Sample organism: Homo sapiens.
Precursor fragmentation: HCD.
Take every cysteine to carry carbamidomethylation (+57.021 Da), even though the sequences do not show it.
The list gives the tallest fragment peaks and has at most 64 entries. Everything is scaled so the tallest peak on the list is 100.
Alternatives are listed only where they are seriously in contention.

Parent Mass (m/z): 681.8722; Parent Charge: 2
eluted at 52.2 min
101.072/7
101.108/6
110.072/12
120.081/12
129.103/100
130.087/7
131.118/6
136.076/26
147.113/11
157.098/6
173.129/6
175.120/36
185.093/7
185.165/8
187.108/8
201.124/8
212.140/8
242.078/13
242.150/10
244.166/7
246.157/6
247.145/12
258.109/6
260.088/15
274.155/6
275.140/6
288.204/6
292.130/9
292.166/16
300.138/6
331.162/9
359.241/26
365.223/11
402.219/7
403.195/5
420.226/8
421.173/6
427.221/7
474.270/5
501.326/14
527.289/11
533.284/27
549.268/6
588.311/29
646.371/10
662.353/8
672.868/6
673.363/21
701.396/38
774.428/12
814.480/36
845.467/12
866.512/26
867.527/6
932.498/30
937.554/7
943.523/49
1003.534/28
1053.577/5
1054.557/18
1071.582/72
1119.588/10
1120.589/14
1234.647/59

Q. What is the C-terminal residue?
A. Arginine, R.

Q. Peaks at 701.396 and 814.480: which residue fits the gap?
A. Taking the difference yields 113.084, in agreement with leucine or isoleucine (L/I), residue mass 113.084.

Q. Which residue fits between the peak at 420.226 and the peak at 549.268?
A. A difference of 129.042 is observed; it matches glutamate (E), residue mass 129.043.

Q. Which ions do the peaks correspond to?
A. 175.120 -> y1, 246.157 -> y2, 359.241 -> y3, 474.270 -> y4, 588.311 -> y5, 701.396 -> y6, 814.480 -> y7, 943.523 -> y8, 1071.582 -> y9, 1234.647 -> y10, 292.166 -> b2, 420.226 -> b3, 549.268 -> b4, 662.353 -> b5, 1053.577 -> y9-H2O, 1054.557 -> y9-NH3, 527.289 -> y9-H2O++, 274.155 -> b2-H2O, 275.140 -> b2-NH3, 402.219 -> b3-H2O, 403.195 -> b3-NH3, 101.108 -> a1, 672.868 -> p-H2O++, 673.363 -> p-NH3++, 258.109 -> int QE, 292.130 -> int YQ, 421.173 -> int YQE, 101.072 -> immonium Q, 136.076 -> immonium Y

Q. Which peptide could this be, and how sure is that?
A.
1. KYQELINDIAR	0.99

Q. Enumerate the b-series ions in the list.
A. b2, b3, b4 and b5.